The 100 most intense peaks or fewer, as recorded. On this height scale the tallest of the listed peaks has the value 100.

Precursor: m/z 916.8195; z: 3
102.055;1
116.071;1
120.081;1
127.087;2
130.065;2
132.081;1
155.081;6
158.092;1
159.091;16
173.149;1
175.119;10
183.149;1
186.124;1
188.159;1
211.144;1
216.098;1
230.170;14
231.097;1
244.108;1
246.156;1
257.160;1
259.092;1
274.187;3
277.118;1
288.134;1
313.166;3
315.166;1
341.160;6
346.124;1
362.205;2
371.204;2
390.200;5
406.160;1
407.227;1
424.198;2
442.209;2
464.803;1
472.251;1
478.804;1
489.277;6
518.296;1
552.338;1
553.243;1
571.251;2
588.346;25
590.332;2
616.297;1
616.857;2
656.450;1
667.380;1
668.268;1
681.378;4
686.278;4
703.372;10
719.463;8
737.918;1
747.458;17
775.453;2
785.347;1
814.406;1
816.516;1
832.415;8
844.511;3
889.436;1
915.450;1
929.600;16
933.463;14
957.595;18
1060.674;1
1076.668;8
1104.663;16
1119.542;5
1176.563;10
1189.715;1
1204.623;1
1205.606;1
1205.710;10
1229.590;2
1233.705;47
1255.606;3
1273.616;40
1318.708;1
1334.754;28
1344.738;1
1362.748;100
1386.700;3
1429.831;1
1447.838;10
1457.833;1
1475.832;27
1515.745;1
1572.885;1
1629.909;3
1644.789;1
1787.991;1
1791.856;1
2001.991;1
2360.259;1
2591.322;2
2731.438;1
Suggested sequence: [TMT6plex]-C[Carbamidomethyl]K[TMT6plex]PIFEELPGWTEDVTNVR
Conf.: 99%
Calculated monoisotopic mass: 2747.4358 Da | Error: +0.3 ppm | Matched intensity: 92% | Cleavages seen: 17 of 18 | Measured neutral mass: 2747.437 Da
Fragment annotation:
m/z 102.055: imm E
m/z 120.081: imm F
m/z 127.087: internal PG-CO
m/z 155.081: internal PG
m/z 158.092: y1-NH3
m/z 159.091: imm W
m/z 175.119: y1
m/z 183.149: internal PI-CO
m/z 211.144: internal PI
m/z 216.098: internal TN
m/z 230.170: cleaved tag
m/z 231.097: internal TE
m/z 244.108: internal GW
m/z 257.160: y2-NH3
m/z 259.092: internal EE
m/z 274.187: y2
m/z 277.118: internal FE
m/z 288.134: internal WT
m/z 315.166: internal VTN
m/z 341.160: internal PGW
m/z 346.124: internal TED
m/z 362.205: a1
m/z 371.204: y3-NH3
m/z 390.200: b1
m/z 406.160: internal FEE
m/z 442.209: internal PGWT
m/z 472.251: y4-NH3
m/z 489.277: y4
m/z 571.251: internal PGWTE
m/z 588.346: y5
m/z 616.297: internal PIFEE
m/z 686.278: internal PGWTED
m/z 703.372: y6
m/z 719.463: a2
m/z 747.458: b2
m/z 814.406: y7-H2O
m/z 816.516: a3
m/z 832.415: y7
m/z 844.511: b3
m/z 929.600: a4
m/z 933.463: y8
m/z 957.595: b4
m/z 1076.668: a5
m/z 1104.663: b5
m/z 1119.542: y9
m/z 1176.563: y10
m/z 1205.710: a6
m/z 1233.705: b6
m/z 1255.606: y11-H2O
m/z 1273.616: y11
m/z 1334.754: a7
m/z 1344.738: b7-H2O
m/z 1362.748: b7
m/z 1386.700: y12
m/z 1447.838: a8
m/z 1457.833: b8-H2O
m/z 1475.832: b8
m/z 1515.745: y13
m/z 1572.885: b9
m/z 1629.909: b10
m/z 1644.789: y14
m/z 1791.856: y15
m/z 2001.991: y17

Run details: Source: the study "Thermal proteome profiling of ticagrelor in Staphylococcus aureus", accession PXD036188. Sample from Staphylococcus aureus. Two-dimensional thermal proteome profiling (temperature and ticagrelor concentration) was used to find proteins whose stability or abundance changes when Staphylococcus aureus lysate or live cells are exposed to the antiplatelet drug ticagrelor. This was part of a study of drug combinations in Gram-positive bacteria, where ticagrelor synergised with cationic antibiotics. The sample: tmt mix: ticagrelor doses and temperatures (2D thermal proteome profiling). Proteins were cut into peptides with trypsin. Analysis was carried out on Q Exactive.